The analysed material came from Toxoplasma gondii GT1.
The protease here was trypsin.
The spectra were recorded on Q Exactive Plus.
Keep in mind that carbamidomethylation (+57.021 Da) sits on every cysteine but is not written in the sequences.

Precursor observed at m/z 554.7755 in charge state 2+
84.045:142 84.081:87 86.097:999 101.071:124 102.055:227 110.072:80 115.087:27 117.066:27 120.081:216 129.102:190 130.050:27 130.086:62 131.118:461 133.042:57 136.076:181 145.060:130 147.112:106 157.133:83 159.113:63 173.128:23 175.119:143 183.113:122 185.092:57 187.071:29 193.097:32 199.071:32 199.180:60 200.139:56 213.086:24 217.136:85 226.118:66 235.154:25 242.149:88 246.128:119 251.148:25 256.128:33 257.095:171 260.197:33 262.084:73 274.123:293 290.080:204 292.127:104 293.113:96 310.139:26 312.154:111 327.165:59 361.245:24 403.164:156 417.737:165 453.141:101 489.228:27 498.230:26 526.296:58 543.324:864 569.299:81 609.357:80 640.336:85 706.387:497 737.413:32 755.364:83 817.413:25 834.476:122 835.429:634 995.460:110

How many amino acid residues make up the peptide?
A total of 9 residues.

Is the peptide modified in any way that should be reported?
No reportable modification.

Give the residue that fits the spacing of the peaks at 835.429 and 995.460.
The distance between the peaks is 160.031, which fits the residue mass of cysteine (C) with carbamidomethylation, 160.031.

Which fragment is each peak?
y1+ +R 175.12
y5+ 543.32
y6+ +Y 706.39
y7+ +E 835.43
y8+ +C 995.46
y8++ 498.23
b2+ +LC 274.12
b3+ +E 403.16
y5-NH3+ 526.30
y7-H2O+ 817.41
y8-H2O++ 489.23
a2+ 246.13
internal PS 185.09
internal PSA 256.13
internal CE-CO 262.08
internal CE 290.08
internal EY 293.11
internal CEY 453.14
imm E-H2O 84.05
imm L/I 86.10
imm E 102.06
imm C(cam) 133.04
imm Y 136.08

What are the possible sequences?
LCEYPSALR
Probability correct: 99%

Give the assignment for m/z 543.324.
The m/z 543.324 peak is y5+, meaning the last 5 residues (PSALR), charge 1+.

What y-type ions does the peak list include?
y1, y5, y6, y7 and y8.

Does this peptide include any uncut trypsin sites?
No missed cleavages.

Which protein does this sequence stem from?
Hsp70-Hsp90 organising protein (TGGT1_252220, S7VVZ4), residues 426 to 434.